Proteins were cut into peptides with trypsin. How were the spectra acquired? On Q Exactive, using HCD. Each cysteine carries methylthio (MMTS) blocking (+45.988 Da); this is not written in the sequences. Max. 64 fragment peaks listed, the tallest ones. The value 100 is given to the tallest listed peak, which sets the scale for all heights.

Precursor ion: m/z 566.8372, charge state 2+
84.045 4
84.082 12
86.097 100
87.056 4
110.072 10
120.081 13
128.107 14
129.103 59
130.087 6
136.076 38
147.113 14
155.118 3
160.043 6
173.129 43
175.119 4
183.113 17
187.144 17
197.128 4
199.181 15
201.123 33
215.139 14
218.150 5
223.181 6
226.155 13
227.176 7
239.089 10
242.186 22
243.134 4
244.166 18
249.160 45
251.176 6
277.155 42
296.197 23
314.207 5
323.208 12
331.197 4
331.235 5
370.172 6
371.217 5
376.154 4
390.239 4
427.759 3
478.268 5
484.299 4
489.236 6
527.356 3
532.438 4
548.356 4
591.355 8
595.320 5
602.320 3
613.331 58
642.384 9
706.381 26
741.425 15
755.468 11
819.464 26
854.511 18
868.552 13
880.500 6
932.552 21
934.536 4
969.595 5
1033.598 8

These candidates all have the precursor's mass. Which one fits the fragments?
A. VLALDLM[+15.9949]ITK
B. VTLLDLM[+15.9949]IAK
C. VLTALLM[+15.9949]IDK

Answer B: VTLLDLM[+15.9949]IAK. Matching b and y ions: 2 for A, 11 for B and 4 for C.

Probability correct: 0.99
Ion assignments: 86.10 (Imm-L/I) | 129.10 (y1-H2O) | 173.13 (a2) | 201.12 (b2) | 819.46 (y7) | 706.38 (y6) | 296.20 (b3-H2O) | 932.55 (y8) | 183.11 (b2-H2O) | 147.11 (y1) | 868.55 (y8-CH4SO) | 84.08 (Imm-K-NH3) | 755.47 (y7-CH4SO) | 642.38 (y6-CH4SO) | 591.36 (y5) | 1033.60 (y9) | 130.09 (y1-NH3) | 489.24 (internal-LDLM[+15.9949]) | 218.15 (y2) | 478.27 (y4) | 314.21 (b3) | 969.60 (y9-CH4SO) | 331.24 (y3) | 376.15 (internal-DLM[+15.9949]) | 527.36 (y5-CH4SO)